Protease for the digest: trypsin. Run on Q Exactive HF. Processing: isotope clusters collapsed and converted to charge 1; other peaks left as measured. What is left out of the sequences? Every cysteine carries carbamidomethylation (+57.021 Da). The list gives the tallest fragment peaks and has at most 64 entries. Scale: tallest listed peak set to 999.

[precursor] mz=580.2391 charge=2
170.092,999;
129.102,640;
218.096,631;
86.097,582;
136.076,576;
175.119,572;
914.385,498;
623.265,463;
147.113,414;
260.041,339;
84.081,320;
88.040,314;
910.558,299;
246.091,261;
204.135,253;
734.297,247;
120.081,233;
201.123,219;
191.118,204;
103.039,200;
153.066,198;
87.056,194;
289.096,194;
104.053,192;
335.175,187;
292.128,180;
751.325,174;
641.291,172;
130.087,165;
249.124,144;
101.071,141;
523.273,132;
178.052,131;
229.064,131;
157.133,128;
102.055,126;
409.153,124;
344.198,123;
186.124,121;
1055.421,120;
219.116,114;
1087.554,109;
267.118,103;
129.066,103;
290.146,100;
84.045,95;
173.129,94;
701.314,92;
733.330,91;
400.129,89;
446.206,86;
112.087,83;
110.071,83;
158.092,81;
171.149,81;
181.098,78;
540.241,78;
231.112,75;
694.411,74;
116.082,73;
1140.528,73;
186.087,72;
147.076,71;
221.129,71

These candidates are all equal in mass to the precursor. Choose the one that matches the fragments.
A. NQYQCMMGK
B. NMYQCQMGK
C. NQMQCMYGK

B fits best. Ion matches (b and y): 3 for A, 8 for B and 2 for C.

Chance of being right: 99%
Peak annotations: 129.102 y1-H2O, 218.096 a2, 136.076 immonium Y, 914.385 y7, 623.265 y5, 147.113 y1, 84.081 immonium K-NH3, 246.091 b2, 204.135 y2, 734.297 y6-NH3, 87.056 a1, 104.053 immonium M, 335.175 y3, 751.325 y6, 130.087 y1-NH3, 101.071 immonium Q, 229.064 b2-NH3, 409.153 b3, 186.124 y2-H2O, 84.045 immonium Q-NH3, 446.206 y4-NH3